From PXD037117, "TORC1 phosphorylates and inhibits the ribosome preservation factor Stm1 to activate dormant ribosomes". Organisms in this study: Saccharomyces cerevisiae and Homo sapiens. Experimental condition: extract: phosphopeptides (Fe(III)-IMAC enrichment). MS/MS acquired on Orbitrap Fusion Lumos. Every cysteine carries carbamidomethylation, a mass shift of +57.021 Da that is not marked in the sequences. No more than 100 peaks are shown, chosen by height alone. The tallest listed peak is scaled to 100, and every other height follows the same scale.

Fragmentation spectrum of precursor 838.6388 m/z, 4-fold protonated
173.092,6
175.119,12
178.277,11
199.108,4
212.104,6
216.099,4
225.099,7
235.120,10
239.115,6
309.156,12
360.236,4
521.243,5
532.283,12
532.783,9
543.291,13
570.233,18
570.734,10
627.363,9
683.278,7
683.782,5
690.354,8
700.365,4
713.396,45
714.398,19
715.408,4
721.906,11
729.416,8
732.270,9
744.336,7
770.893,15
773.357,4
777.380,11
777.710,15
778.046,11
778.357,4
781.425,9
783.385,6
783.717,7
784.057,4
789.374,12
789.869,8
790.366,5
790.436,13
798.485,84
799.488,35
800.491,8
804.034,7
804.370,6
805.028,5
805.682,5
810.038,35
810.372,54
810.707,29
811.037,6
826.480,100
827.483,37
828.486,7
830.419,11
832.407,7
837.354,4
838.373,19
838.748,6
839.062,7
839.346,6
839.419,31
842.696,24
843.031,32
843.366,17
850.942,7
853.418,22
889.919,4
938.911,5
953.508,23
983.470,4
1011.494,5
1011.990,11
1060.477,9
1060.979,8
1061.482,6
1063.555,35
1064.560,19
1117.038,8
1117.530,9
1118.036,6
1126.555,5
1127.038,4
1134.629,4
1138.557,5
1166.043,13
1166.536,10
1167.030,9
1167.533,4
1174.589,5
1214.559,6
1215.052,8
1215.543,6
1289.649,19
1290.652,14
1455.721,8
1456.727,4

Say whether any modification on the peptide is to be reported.
Yep: phosphorylation on S16 and phosphorylation on S18.

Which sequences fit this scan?
LRTGDLGIPPNPEDRS(ph)PS(ph)PEPIYNSEGKR
Confidence: very high, 99%

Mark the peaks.
y1 +R: 175.119
y3 +GK: 360.236
y6 +NSE: 690.354
y7 +Y: 853.418
y9 +PI: 1063.555
y9(2+): 532.283
y11 +PE: 1289.649
y15(2+): 938.911
y21(3+): 842.696
y28(4+): 810.372
b5: 543.291
b7 +LG: 713.396
b8 +I: 826.480
b11 +PPN: 1134.629
y10-18: 1174.589
y13-98: 1455.721
y15-98(2+): 889.919
y18-98(2+): 1060.477
y21-98(2+): 1214.559
b16-98(2+): 850.942
a8: 798.485
int(PN): 212.104
int(PPN): 309.156
y9(2+)+i: 532.783
b7+i: 714.398
b7+2i: 715.408
a8+i: 799.488
a8+2i: 800.491
b8+i: 827.483
b8+2i: 828.486
y21(3+)+i: 843.031
y21(3+)+2i: 843.366
y18-98(2+)+i: 1060.979
y18-98(2+)+2i: 1061.482
y9+i: 1064.560
y21-98(2+)+i: 1215.052
y21-98(2+)+2i: 1215.543
y11+i: 1290.652
y13-98+i: 1456.727